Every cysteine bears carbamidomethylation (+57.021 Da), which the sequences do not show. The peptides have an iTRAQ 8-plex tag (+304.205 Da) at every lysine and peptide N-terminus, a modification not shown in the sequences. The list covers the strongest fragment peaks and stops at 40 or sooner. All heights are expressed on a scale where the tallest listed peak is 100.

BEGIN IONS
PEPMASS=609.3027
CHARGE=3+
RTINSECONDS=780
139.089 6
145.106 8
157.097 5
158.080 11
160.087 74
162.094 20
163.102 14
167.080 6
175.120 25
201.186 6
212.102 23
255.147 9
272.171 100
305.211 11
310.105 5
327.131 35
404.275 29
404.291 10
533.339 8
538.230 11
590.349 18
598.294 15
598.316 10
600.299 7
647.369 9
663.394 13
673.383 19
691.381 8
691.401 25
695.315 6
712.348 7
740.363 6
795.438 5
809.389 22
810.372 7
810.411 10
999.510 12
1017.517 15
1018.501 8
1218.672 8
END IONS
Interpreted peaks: 175.120 (y1 +R), 272.171 (y2 +P), 598.294 (y5 +PND), 712.348 (y6 +N), 809.389 (y7 +P), 404.275 (b1 +V), 590.349 (b3 +EG), 691.401 (b4 +T), 1017.517 (b7 +PND), 255.147 (y2-NH3), 695.315 (y6-NH3), 673.383 (b4-H2O), 999.510 (b7-H2O), 212.102 (int(PN)), 327.131 (int(PND)), 538.230 (int(PNDPN)), 305.211 (cleaved tag)
Putative peptide: VEGTPNDPNPNDPR
Confidence: 0.99
Runners-up: none in contention
Mods: only the fixed ones | Formula: C69[13C]7H120N23[15N]O28 | Explained intensity: 59% | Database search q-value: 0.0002 | Source protein: Mannose-1-phosphate guanylyltransferase regulatory subunit alpha (Gmppa, Q922H4) | Protein's organism: Mus musculus | Measured neutral mass: 1824.886 Da

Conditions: Sample source (organism): Mus musculus. Recorded for this sample: material: cultured fibroblast cells; time: 24 h treatment; medium: DMEM with 10% fetal bovine serum; mixed in run: normal NIH-3T3 and Ras-transformed NIH-3T3 cells treated with vehicle (DMSO), geldanamycin, PU-H71 or pochoxime A. Proteins were proteolysed with trypsin. Which instrument? TripleTOF 5600.